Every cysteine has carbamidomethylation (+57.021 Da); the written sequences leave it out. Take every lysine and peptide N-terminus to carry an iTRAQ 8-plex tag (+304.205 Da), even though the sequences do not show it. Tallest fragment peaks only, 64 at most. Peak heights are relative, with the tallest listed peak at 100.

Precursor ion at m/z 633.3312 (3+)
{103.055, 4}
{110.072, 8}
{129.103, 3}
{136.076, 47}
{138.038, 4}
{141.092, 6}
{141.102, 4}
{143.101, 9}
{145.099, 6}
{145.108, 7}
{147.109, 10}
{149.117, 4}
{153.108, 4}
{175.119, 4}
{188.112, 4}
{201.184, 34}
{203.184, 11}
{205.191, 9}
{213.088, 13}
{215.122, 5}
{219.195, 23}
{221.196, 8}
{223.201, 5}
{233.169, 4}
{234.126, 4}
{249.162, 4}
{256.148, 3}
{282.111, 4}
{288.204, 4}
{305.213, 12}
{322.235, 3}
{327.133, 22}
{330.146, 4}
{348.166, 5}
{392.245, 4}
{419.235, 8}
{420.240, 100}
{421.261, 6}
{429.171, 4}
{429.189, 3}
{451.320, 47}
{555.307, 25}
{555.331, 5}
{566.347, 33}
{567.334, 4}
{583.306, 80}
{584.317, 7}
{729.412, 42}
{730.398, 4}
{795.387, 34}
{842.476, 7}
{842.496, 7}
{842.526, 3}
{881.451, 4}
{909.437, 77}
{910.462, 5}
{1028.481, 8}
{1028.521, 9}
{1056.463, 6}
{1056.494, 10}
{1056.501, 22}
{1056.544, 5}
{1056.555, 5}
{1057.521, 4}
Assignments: y1 = 451.320 | y2 = 566.347 | y3 = 729.412 | y4 = 842.496 | b1 = 420.240 | b2 = 583.306 | b4 = 795.387 | b5 = 909.437 | b6 = 1056.494 | a1 = 392.245 | a2 = 555.307 | internal PD = 213.088 | internal PDN = 327.133 | Y immonium = 136.076 | tag ion = 305.213
Hits: {"DYPDNFLYDK": "99%"}
Modifications: only the fixed ones; Species: Arachis hypogaea; Residues whose order the peaks leave open: P3-D4

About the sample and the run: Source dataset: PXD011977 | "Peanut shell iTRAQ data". The material is from Arachis hypogaea. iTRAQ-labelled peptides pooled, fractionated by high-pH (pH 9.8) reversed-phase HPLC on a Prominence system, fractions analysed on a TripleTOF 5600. Recorded for this sample: run type: fraction series; material: shell; extract: high-pH reversed-phase peptide fraction; itraq channels: mixed treatment conditions. The enzyme used for digestion was trypsin. Spectrometer: TripleTOF 5600.